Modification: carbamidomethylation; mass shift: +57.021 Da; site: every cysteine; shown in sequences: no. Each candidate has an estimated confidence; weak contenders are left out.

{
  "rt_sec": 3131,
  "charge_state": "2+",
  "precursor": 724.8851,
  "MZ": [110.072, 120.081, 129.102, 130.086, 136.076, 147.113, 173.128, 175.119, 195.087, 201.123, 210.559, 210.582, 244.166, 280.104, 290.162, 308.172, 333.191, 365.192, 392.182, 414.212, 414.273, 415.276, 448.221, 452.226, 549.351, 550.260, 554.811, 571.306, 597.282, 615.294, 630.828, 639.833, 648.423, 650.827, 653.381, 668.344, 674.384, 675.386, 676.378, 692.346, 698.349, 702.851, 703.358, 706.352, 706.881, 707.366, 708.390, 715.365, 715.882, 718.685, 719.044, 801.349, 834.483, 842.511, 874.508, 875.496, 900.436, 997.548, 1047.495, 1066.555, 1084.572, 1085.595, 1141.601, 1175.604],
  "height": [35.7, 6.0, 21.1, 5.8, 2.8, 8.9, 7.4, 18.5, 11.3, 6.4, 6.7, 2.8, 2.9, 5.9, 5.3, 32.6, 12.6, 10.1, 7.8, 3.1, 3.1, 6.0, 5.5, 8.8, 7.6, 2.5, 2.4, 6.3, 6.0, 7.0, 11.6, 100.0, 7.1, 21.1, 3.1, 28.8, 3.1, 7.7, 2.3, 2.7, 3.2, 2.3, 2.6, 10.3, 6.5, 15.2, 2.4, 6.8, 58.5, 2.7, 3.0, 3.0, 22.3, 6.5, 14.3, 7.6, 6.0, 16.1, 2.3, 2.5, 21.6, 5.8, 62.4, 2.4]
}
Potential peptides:
1) LGHGSYGEVFKVR	confident, 99%
PTMs: none
Calculated mass: 1447.7572 Da
Mass error: -1.1 ppm
Cleavages seen: 11 of 12
Measured neutral mass: 1447.756 Da
Order taken from the database: G7-E8
Labelled peaks: 639.833 y11^2+; 1141.601 y10; 715.882 prec-H2O^2+; 110.072 Imm-H; 308.172 b3; 668.344 y12^2+; 834.483 y7; 1084.572 y9; 175.119 y1; 997.548 y8; 630.828 y11-H2O^2+; 195.087 int. GH; 365.192 b4; 452.226 b5; 392.182 b8-H2O^2+; 549.351 y4; 648.423 y5; 615.294 b6; 571.306 y10^2+; 597.282 b6-H2O; 900.436 b9; 120.081 Imm-F; 290.162 b3-H2O; 801.349 b8; 136.076 Imm-Y; 1066.555 y9-H2O; 1175.604 b11; 1047.495 b10

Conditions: Sample source (organism): Homo sapiens. Sample details: material: cultured breast cancer cells. Digested with trypsin. Precursor fragmentation: HCD.